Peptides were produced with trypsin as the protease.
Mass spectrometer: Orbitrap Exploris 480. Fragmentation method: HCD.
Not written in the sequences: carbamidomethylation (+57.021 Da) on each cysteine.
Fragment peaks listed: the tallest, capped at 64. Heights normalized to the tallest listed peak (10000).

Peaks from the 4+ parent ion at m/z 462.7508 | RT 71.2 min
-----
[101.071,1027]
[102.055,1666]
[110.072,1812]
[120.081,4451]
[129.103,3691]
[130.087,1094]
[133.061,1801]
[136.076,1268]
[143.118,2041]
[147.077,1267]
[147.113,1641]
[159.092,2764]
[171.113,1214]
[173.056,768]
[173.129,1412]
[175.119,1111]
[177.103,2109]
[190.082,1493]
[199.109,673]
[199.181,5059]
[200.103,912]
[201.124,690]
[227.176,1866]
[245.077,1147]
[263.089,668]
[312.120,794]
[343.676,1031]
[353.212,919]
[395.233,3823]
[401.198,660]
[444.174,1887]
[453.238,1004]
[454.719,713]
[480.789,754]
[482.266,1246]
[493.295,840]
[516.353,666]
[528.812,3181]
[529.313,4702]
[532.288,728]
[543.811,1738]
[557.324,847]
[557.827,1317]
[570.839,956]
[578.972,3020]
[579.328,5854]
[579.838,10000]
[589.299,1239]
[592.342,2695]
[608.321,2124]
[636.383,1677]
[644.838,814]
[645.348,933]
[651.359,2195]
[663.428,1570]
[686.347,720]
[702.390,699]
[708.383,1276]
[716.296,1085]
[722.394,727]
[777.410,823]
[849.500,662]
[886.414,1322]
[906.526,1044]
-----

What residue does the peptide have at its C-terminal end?
Residue: lysine (K).

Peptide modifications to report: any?
No, none to report.

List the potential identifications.
LSGFHGTELGWFKIQK (99%)

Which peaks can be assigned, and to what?
147.113 [y(1)], 516.353 [y(4)], 849.500 [y(6)], 906.526 [y(7)], 722.394 [y(12)^2+], 578.972 [y(15)^3+], 201.124 [b(2)], 129.103 [y(1)-18], 130.087 [y(1)-17], 645.348 [y(11)-17^2+], 173.129 [a(2)], 101.071 [imm(Q)], 102.055 [imm(E)], 110.072 [imm(H)], 120.081 [imm(F)], 159.092 [imm(W)]

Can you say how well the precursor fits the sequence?
The theoretical value, m/z 462.7505, yields a relative error of +0.6 ppm.